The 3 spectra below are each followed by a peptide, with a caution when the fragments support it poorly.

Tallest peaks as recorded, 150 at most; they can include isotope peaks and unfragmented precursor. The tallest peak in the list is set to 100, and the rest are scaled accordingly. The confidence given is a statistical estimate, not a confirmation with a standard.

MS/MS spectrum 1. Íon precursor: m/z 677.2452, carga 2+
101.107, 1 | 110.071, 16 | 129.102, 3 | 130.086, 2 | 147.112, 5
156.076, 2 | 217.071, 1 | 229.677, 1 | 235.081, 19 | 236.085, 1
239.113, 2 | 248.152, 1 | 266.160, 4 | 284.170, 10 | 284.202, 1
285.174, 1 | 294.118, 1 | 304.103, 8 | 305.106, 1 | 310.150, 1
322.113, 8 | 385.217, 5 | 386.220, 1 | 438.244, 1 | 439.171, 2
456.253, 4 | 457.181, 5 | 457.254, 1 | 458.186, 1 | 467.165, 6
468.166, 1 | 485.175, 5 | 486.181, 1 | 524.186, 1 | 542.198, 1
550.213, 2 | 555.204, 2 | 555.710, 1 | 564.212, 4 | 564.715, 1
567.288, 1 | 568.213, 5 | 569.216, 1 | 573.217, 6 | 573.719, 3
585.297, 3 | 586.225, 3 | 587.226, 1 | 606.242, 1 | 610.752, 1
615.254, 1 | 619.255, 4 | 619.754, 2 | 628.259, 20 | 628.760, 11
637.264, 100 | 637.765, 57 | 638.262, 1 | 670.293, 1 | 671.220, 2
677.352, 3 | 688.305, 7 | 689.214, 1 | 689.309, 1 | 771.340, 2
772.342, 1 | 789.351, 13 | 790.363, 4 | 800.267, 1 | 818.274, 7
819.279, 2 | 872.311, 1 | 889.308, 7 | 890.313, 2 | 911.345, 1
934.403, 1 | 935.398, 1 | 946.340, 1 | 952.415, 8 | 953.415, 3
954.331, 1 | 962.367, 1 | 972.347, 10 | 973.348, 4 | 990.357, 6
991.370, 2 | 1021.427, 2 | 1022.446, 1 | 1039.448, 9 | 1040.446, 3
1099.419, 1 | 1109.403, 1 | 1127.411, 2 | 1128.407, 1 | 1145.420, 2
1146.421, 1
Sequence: no reliable match

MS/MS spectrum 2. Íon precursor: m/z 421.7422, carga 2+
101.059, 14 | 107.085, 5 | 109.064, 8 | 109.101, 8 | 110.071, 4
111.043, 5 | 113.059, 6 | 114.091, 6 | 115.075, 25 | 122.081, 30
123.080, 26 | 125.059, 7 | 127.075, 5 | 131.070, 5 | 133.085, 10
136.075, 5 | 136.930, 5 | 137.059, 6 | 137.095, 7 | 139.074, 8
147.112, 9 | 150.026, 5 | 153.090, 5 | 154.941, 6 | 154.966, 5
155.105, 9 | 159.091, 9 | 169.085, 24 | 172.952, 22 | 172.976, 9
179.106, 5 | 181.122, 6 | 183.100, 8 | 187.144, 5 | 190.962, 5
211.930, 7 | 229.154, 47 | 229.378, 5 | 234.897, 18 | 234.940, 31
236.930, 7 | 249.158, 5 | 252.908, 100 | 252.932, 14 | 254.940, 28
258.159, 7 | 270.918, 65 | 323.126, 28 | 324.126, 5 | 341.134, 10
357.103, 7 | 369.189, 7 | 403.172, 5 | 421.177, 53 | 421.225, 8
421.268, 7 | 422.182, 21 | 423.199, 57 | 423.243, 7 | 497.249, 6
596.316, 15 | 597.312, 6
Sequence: no reliable match

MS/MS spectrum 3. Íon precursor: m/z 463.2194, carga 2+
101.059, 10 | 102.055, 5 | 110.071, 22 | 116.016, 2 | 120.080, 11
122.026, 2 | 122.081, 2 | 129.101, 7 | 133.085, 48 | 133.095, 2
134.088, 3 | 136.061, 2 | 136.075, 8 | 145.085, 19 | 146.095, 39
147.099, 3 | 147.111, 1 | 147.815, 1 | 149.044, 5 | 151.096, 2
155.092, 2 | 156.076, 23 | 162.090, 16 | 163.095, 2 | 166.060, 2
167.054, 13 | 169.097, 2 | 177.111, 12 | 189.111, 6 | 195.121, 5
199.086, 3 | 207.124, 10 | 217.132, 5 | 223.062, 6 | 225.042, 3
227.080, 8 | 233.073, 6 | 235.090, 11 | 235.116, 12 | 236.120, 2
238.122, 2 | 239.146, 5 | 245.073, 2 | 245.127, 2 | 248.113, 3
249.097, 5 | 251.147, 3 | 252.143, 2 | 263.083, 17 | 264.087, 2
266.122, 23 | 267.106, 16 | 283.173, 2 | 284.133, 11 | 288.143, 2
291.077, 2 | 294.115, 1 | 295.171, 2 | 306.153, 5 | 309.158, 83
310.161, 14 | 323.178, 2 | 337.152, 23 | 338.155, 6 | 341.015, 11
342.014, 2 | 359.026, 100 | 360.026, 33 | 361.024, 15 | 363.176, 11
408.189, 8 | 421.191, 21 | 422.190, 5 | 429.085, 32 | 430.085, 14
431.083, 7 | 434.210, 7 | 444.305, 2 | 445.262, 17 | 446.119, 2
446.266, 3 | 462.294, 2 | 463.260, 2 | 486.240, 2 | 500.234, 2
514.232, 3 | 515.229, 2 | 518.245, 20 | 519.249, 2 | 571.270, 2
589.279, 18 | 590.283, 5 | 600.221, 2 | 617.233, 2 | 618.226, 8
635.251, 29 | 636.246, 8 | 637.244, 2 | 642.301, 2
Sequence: no confident match

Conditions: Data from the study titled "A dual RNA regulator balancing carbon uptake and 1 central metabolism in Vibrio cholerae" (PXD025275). The specimen is from Vibrio cholerae O1 biovar El Tor str. N16961. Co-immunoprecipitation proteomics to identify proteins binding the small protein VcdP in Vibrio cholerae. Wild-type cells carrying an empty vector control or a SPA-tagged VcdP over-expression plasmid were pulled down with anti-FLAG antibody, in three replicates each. Conditions of this sample: material: cell lysate immunoprecipitate; genotype: wild type with empty vector control; treatment: anti-FLAG pull-down; medium: LB; time: mid-log phase. Proteins were cut into peptides with trypsin. Fragmentation was carried out by HCD, with Q Exactive Plus as the instrument.